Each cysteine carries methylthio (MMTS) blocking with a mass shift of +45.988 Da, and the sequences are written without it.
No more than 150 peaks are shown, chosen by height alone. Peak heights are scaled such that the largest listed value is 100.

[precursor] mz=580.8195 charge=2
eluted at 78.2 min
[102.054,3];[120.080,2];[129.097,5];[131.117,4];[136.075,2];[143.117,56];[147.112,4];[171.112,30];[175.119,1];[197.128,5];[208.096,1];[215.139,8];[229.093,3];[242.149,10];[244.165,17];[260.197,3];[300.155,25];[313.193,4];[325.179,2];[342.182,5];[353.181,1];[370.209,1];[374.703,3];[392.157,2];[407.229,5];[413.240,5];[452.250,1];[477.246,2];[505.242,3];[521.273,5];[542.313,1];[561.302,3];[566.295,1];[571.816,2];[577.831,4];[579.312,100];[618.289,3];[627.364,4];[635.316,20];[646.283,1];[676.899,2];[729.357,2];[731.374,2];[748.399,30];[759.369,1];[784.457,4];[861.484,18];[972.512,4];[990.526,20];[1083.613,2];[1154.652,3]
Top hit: GIEIINNYPK [almost certain, 99%]
PTMs: none
Formula: C53H85N13O16
Precursor error: +0.6 ppm
Share of listed intensity explained: 59%
Cleavages seen: 8 of 9
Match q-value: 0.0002
Source protein: Reverse transcriptase domain-containing protein (HPBE_LOCUS27014, A0A183GWE4)
Position in protein: 73-82
Order taken from the database: G1-I2
Interpreted peaks: Imm-E = 102.054; Imm-Y = 136.075; a2 = 143.117; y1 = 147.112; b2 = 171.112; internal NN = 229.093; y2 = 244.165; b3 = 300.155; y6²⁺ = 374.703; internal NNY = 392.157; y3 = 407.229; b4 = 413.240; internal INNY = 505.242; y4 = 521.273; parent-H2O²⁺ = 571.816; y5-NH3 = 618.289; y5 = 635.316; y6-NH3 = 731.374; y6 = 748.399; y7 = 861.484; y8-H2O = 972.512; y8 = 990.526

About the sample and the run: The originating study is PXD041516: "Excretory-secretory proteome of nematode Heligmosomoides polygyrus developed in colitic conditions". This sample is of Heligmosomoides polygyrus bakeri origin. Sample conditions: material: excretory-secretory products; time: L4 stage (6 days post infection). Proteins were digested with trypsin. The peptides were measured on LTQ Orbitrap Elite.